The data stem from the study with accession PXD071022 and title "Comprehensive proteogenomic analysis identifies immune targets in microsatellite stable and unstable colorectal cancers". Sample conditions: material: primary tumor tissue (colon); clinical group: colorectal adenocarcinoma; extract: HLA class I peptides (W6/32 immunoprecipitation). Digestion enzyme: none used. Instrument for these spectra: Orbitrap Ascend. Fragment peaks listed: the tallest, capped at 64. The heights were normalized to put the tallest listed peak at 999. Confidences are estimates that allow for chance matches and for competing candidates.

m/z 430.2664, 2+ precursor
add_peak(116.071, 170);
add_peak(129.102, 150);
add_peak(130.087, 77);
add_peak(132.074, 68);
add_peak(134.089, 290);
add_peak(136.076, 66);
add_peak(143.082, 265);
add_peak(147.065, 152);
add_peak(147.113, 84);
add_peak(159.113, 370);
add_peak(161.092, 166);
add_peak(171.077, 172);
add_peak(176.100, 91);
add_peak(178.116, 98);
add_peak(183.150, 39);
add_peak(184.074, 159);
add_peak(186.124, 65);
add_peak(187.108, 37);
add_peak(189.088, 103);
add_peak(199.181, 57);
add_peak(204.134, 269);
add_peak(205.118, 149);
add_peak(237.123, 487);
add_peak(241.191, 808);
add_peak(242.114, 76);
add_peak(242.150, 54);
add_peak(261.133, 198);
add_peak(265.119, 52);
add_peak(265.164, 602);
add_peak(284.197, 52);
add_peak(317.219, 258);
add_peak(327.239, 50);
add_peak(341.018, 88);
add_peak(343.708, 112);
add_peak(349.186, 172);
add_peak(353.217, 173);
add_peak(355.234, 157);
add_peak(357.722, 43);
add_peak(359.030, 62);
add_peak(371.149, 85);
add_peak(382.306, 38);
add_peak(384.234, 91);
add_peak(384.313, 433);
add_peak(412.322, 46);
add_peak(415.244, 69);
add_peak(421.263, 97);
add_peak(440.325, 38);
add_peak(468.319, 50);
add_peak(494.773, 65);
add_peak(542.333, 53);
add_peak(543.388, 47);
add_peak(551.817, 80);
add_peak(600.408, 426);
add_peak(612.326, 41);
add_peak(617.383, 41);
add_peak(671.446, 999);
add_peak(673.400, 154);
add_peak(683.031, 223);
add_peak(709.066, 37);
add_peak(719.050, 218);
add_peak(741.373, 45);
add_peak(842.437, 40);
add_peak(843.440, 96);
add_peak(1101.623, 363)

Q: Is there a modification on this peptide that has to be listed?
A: No modification to report.

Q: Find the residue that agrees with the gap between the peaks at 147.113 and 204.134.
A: The peaks are 57.021 apart, matching glycine (G) with residue mass 57.021.

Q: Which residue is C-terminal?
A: K, that is, lysine.

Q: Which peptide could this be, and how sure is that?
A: STAGLIIGK (confidence 99%)

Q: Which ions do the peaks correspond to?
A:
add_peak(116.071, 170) unknown;
add_peak(129.102, 150) y1-H2O;
add_peak(130.087, 77) y1-NH3;
add_peak(132.074, 68) unknown;
add_peak(134.089, 290) unknown;
add_peak(136.076, 66) unknown;
add_peak(143.082, 265) unknown;
add_peak(147.065, 152) unknown;
add_peak(147.113, 84) y1;
add_peak(159.113, 370) unknown;
add_peak(161.092, 166) a2;
add_peak(171.077, 172) b2-H2O;
add_peak(176.100, 91) unknown;
add_peak(178.116, 98) unknown;
add_peak(183.150, 39) unknown;
add_peak(184.074, 159) unknown;
add_peak(186.124, 65) y2-H2O;
add_peak(187.108, 37) y2-NH3;
add_peak(189.088, 103) b2;
add_peak(199.181, 57) unknown;
add_peak(204.134, 269) y2;
add_peak(205.118, 149) unknown;
add_peak(237.123, 487) unknown;
add_peak(241.191, 808) unknown;
add_peak(242.114, 76) b3-H2O;
add_peak(242.150, 54) int(AGL);
add_peak(261.133, 198) unknown;
add_peak(265.119, 52) unknown;
add_peak(265.164, 602) unknown;
add_peak(284.197, 52) int(GLI);
add_peak(317.219, 258) y3;
add_peak(327.239, 50) unknown;
add_peak(341.018, 88) unknown;
add_peak(343.708, 112) unknown;
add_peak(349.186, 172) unknown;
add_peak(353.217, 173) unknown;
add_peak(355.234, 157) int(AGLI);
add_peak(357.722, 43) unknown;
add_peak(359.030, 62) unknown;
add_peak(371.149, 85) unknown;
add_peak(382.306, 38) unknown;
add_peak(384.234, 91) unknown;
add_peak(384.313, 433) unknown;
add_peak(412.322, 46) unknown;
add_peak(415.244, 69) unknown;
add_peak(421.263, 97) p-H2O++;
add_peak(440.325, 38) unknown;
add_peak(468.319, 50) unknown;
add_peak(494.773, 65) unknown;
add_peak(542.333, 53) unknown;
add_peak(543.388, 47) y5;
add_peak(551.817, 80) unknown;
add_peak(600.408, 426) y6;
add_peak(612.326, 41) unknown;
add_peak(617.383, 41) unknown;
add_peak(671.446, 999) y7;
add_peak(673.400, 154) unknown;
add_peak(683.031, 223) unknown;
add_peak(709.066, 37) unknown;
add_peak(719.050, 218) unknown;
add_peak(741.373, 45) unknown;
add_peak(842.437, 40) unknown;
add_peak(843.440, 96) unknown;
add_peak(1101.623, 363) unknown

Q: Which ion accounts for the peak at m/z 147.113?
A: Ion: y1. m/z: 147.113. Corresponds to the last residue (K), charge 1+.

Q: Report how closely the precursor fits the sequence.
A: The calculated m/z equals 430.2660; accordingly, the error equals +0.9 ppm.

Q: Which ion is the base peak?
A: The peak at m/z 671.446 is the ion y7, which here means the last 7 residues (AGLIIGK), charge 1+.

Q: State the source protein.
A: RNA-binding protein Nova-1 (NOVA1, P51513), residues 181 to 189; number of other genes with the same peptide: 1.